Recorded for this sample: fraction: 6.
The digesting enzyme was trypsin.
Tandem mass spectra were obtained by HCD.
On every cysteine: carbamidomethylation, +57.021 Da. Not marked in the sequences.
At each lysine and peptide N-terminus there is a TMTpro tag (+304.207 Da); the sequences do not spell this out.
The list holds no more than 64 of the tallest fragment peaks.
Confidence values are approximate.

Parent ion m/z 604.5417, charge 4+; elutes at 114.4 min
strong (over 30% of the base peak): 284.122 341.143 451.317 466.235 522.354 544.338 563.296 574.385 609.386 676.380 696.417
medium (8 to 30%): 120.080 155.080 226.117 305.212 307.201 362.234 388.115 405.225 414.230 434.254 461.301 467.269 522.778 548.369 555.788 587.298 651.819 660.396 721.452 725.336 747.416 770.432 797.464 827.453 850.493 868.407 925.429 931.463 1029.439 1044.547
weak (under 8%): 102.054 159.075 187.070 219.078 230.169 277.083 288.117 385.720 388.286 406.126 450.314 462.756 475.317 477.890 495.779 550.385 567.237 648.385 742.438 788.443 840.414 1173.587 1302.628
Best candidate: EELAS(+79.97)DLEEM(+15.99)ATSSAK
Assignment confidence: firm, 99%
Alternatives: nothing close
PTMs: phosphorylation on S5 and oxidation on M10 | Elemental formula: C85[13C]14H166N19[15N]4O41PS | Calculated monoisotopic mass: 2414.1421 Da | Mass error: -1.8 ppm | Intensity explained: 45% | Cleavages seen: 10 of 15 | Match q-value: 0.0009
Matched peaks:
y1: 451.317
b2: 563.296
b3: 676.380
y2: 522.354
y4: 696.417
y3: 609.386
y6-H2O: 850.493
b6-H3PO4: 931.463
b1: 434.254
internal EEM(+15.99)-H2O: 388.115
b6: 1029.439
b7-H3PO4: 1044.547
intact tag: 305.212
y5: 797.464
b4: 747.416
E immonium: 102.054
b8-H3PO4: 1173.587
internal SA: 159.075
internal EEM(+15.99): 406.126
internal EM(+15.99): 277.083
b9-H3PO4: 1302.628
internal M(+15.99)A: 219.078
a3: 648.385